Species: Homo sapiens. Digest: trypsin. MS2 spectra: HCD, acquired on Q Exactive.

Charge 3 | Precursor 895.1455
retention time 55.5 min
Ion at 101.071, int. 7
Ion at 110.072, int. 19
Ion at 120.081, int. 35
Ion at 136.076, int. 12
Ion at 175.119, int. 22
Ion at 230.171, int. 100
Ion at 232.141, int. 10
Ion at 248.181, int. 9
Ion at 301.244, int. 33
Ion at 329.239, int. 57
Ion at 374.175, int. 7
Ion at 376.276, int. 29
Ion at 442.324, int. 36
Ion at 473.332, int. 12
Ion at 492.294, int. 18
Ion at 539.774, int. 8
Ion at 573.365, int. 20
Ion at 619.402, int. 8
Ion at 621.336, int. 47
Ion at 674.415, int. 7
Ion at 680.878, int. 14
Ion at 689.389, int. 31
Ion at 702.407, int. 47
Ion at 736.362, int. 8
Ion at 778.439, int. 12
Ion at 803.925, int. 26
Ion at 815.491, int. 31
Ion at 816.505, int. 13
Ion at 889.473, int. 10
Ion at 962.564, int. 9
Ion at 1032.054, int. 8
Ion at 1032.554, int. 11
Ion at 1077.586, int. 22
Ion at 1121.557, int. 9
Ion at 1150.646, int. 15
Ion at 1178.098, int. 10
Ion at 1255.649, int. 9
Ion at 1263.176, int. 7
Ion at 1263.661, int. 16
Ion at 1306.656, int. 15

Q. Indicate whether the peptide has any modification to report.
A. Yes, as follows: a TMT 6/10/11-plex tag on the N-terminus and a TMT 6/10/11-plex tag on K13.

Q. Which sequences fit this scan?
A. (tmt)-VIMELFDNDQVGK(tmt)DEFLGR (99%)

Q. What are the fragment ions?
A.
ion	m/z
intact tag	230.171
b1	329.239
b4	702.407
y5	621.336
b2	442.324
immonium F	120.081
a1	301.244
y10²⁺	689.389
b5	815.491
y12²⁺	803.925
b7	1077.586
y1	175.119
b3	573.365
y4	492.294
y8	1150.646
b9	1306.656
y10-NH3²⁺	680.878
b14²⁺ iso1	1032.554
y18²⁺	1178.098
y2	232.141
p-NH3³⁺	889.473
b6	962.564
y17²⁺	1121.557
y6	736.362
b14²⁺	1032.054
int IME	374.175
immonium Q	101.071
a4	674.415

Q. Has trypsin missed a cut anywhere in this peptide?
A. Cleavage was missed after K13, for a total of 1.

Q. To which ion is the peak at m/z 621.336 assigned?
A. m/z 621.336 is labelled y5, which refers to the last 5 residues (EFLGR), charge 1+.

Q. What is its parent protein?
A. Myoferlin (MYOF, Q9NZM1), residues 1211 to 1229.

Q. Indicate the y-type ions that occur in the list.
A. y1, y2, y4, y5, y6, y8, y10, y12, y17 and y18.